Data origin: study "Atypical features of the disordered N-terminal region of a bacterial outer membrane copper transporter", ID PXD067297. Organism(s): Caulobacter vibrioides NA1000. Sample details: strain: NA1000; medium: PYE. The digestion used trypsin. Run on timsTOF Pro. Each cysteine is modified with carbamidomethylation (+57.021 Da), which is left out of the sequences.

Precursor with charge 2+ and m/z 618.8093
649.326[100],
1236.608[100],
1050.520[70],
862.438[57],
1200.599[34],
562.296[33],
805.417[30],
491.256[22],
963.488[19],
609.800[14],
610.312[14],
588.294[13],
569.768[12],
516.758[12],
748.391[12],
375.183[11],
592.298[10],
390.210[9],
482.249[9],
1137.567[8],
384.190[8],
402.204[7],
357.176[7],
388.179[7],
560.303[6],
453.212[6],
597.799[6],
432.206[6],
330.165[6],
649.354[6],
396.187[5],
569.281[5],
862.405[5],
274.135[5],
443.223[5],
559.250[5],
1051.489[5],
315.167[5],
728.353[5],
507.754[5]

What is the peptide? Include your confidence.
VSSTGGVSATGASR, very strong, 99%

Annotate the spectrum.
390.210 (y4); 491.256 (y5 +T); 562.296 (y6 +A); 649.326 (y7 +S); 748.391 (y8 +V); 805.417 (y9 +G); 862.438 (y10 +G); 963.488 (y11 +T); 482.249 (y11^2); 1050.520 (y12 +S); 1137.567 (y13 +S); 569.281 (y13^2); 274.135 (b3 +VSS); 375.183 (b4 +T); 432.206 (b5 +G); 588.294 (b7 +GV); 516.758 (y12-H2O^2); 357.176 (b4-H2O); 728.353 (b9-H2O); 560.303 (a7); 609.800 (parent-H2O^2); 315.167 (int TGGV)

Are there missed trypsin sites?
There are none.

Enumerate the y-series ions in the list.
y4, y5, y6, y7, y8, y9, y10, y11, y12 and y13.

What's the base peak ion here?
m/z 649.326 is identified as y7, representing the last 7 residues (SATGASR), charge 1+.

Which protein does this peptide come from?
Flagellar assembly protein FliX (fliX, O32348), residues 3 to 16.